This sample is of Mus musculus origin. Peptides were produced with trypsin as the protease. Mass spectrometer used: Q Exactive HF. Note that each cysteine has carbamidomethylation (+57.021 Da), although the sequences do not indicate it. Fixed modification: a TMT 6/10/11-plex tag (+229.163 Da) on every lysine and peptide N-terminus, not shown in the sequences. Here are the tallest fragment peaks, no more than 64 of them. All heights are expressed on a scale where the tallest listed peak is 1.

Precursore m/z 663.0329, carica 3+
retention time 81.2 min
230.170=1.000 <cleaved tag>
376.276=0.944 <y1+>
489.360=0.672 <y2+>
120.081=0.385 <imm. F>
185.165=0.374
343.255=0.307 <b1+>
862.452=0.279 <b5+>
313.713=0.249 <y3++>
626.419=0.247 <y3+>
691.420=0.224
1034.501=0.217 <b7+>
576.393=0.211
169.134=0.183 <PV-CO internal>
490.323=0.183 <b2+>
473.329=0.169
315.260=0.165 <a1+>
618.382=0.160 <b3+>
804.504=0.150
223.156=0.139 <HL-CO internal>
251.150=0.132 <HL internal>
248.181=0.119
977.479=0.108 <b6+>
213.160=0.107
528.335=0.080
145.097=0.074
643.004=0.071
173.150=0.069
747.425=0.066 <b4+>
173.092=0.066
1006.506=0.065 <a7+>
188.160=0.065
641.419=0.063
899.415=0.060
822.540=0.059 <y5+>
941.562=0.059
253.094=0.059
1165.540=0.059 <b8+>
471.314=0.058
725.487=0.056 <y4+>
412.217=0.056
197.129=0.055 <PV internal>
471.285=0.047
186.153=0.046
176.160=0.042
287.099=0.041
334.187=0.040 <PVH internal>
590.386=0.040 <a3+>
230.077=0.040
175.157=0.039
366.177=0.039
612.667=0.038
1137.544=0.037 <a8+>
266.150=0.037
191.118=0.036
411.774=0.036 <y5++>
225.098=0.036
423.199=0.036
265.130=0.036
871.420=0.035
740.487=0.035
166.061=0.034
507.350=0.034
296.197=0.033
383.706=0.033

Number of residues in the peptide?
It contains 13 residues.

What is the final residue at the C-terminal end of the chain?
Lysine, K.

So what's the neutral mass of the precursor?
Multiplying (m/z − 1.00728) by 3 gives a neutral mass of 1986.077 Da.

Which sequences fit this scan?
LFQEDN[Deamidated]GMPVHLK
Confidence in the match: good
Could also be: none found